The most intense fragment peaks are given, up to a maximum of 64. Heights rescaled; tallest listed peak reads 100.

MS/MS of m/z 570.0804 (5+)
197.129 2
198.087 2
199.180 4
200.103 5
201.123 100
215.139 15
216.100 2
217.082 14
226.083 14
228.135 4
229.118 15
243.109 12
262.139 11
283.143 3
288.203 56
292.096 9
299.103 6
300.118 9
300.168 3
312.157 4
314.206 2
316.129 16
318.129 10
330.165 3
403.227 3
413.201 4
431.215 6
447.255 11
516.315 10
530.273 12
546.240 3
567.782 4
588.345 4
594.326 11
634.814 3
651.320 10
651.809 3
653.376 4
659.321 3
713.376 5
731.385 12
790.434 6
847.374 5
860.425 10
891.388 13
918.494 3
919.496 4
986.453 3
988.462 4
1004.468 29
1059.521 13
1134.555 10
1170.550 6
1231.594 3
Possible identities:
1) [Carbamidomethyl]-SM[Oxidation]GGKEDLIWELLNQAQEHFGKDK (very low)
Observed mass: 2845.366 Da
What each peak is:
262.139	y2
292.096	b2
330.165	y8³⁺
447.255	y4
594.326	y5
651.320	y11²⁺
713.376	y6-H2O
731.385	y6
860.425	y7
891.388	b8
986.453	b9-H2O
1004.468	b9
1059.521	y9
1170.550	y10-NH3

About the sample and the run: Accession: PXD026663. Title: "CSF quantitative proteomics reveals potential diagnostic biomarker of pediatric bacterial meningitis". Sample origin: Homo sapiens. Peptides were produced with trypsin as the protease. Note that the instrument was Q Exactive. The software merged each recognised isotope cluster into one peak at charge 1.